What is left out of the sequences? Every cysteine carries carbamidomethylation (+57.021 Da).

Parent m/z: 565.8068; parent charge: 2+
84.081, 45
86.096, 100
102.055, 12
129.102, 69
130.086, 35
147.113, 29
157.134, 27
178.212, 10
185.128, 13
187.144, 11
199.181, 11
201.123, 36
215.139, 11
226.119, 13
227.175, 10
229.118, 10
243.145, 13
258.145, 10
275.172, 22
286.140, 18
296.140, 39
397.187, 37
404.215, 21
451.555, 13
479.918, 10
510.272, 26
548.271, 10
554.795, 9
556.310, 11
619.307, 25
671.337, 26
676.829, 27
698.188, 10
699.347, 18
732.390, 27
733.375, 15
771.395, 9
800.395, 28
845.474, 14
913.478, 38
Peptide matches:
* N(deam)GIILASENAK: 99%
Molecular formula: C48H83N13O18 | Calculated mass: 1129.5979 Da | Mass error: +1.0 ppm | Explained intensity: 47% | Cleavages seen: 5 of 10 | Precursor neutral mass: 1129.599 Da
Identified fragments:
84.081, 45 "immonium K-NH3"
86.096, 100 "immonium L/I"
102.055, 12 "immonium E"
129.102, 69 "y1-H2O"
130.086, 35 "y1-NH3"
147.113, 29 "y1"
157.134, 27 "?"
178.212, 10 "?"
185.128, 13 "?"
187.144, 11 "?"
199.181, 11 "?"
201.123, 36 "y2-NH3"
215.139, 11 "?"
226.119, 13 "?"
227.175, 10 "?"
229.118, 10 "?"
243.145, 13 "?"
258.145, 10 "a3"
275.172, 22 "?"
286.140, 18 "b3"
296.140, 39 "?"
397.187, 37 "?"
404.215, 21 "?"
451.555, 13 "?"
479.918, 10 "?"
510.272, 26 "?"
548.271, 10 "y5"
554.795, 9 "?"
556.310, 11 "?"
619.307, 25 "y6"
671.337, 26 "?"
676.829, 27 "?"
698.188, 10 "?"
699.347, 18 "?"
732.390, 27 "y7"
733.375, 15 "?"
771.395, 9 "?"
800.395, 28 "?"
845.474, 14 "y8"
913.478, 38 "?"

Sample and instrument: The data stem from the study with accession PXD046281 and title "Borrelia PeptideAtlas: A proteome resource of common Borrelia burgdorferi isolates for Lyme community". Sample from Borreliella burgdorferi. Cultured spirochetes; membrane proteins enriched by surface biotinylation, total proteome fractionated by high pH reversed-phase chromatography; tryptic digests analysed by LC-MS/MS (Q Exactive and other instruments). The sample: run type: fraction series; strain: B31-5A4; extract: total proteome, high pH reversed-phase fractionation; fraction: fraction 8.